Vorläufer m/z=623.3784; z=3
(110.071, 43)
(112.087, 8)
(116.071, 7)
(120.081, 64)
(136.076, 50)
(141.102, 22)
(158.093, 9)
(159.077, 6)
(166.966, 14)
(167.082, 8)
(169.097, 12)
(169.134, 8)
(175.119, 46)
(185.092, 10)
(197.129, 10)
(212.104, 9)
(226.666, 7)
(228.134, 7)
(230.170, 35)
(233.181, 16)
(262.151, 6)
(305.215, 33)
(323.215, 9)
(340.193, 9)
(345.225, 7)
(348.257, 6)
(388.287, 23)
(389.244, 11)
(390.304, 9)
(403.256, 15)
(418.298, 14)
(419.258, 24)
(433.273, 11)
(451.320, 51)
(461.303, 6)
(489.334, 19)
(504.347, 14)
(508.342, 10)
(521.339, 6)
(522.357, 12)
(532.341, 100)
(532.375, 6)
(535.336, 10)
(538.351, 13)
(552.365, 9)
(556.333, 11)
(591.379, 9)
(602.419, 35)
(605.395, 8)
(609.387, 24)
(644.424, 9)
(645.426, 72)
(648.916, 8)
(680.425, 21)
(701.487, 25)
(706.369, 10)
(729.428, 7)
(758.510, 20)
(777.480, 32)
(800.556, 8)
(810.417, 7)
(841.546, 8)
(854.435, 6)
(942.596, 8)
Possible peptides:
  [TMTpro]-NIILTTMPAGTK[TMTpro], probability 99%
Molecular formula: C71[13C]14H148N16[15N]4O23S; Theoretical neutral mass: 1867.1098 Da; Matched intensity: 39%; Backbone bonds with an ion: 9 of 11; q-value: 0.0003; Source protein: Nuclear factor related to kappa-B-binding protein (NFRKB, Q6P4R8); Location: 1220-1231; Observed mass: 1867.113 Da; Order taken from the database: T5-M7
Peak identities:
- 451.320: y1
- 552.365: y2
- 609.387: y3
- 680.425: y4
- 777.480: y5
- 389.244: y5++
- 419.258: b1
- 532.341: b2
- 645.426: b3
- 758.510: b4
- 535.336: y2-NH3
- 591.379: y3-H2O
- 841.546: b5-H2O
- 942.596: b6-H2O
- 504.347: a2
- 305.215: tag ion

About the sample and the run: Derived from Homo sapiens. Conditions of this sample: strain: LNCaP; material: nuclear lysate. Cleavage enzyme: trypsin. Tandem mass spectra were obtained on Orbitrap Exploris 480 by means of HCD fragmentation.